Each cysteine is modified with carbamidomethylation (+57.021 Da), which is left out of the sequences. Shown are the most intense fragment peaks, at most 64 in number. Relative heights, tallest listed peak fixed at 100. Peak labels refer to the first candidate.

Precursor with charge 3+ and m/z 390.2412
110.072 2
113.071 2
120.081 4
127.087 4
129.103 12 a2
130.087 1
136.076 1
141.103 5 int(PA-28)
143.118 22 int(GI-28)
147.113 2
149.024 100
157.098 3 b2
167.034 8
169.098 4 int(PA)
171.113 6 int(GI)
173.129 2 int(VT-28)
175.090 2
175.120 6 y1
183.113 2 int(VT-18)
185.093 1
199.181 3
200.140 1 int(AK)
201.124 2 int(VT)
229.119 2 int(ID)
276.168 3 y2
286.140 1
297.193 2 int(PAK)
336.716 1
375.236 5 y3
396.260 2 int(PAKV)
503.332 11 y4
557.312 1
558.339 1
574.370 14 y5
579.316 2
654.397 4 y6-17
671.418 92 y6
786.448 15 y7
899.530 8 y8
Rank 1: VGIIDPAKVTR (0.99)
Mods: none
Formula: C52H93N15O15
Precursor error: +3.6 ppm
Explained intensity: 62%
Residues the ladder does not order: V1-G2

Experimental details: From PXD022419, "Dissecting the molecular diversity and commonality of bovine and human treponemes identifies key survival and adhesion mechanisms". Sample conditions: material: cell pellet. The peptides come from proteins digested with trypsin. Note that the instrument was Q Exactive.